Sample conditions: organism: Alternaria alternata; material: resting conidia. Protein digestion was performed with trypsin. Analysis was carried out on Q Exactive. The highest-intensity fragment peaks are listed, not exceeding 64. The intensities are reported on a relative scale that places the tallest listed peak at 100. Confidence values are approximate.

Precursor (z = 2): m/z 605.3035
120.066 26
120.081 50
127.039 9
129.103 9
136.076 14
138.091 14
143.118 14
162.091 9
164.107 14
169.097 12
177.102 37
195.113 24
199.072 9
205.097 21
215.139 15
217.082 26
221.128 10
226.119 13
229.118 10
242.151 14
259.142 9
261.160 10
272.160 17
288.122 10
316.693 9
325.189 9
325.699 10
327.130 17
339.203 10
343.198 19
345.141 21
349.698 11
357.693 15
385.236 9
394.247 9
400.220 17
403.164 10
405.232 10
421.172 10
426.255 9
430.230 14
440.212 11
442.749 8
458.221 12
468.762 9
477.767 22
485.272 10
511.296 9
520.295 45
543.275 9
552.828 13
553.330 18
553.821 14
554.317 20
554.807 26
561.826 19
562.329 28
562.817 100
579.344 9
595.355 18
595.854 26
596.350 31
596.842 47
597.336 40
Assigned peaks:
120.066,y(1)
205.097,b(2)
421.172,b(4)
215.139,y(2)-18
272.160,y(3)-18
343.198,y(4)-18
403.164,b(4)-18
177.102,a(2)
120.081,imm F
Best match: GFTDLVSEAGLT (tentative)
Neutral mass: 1208.592 Da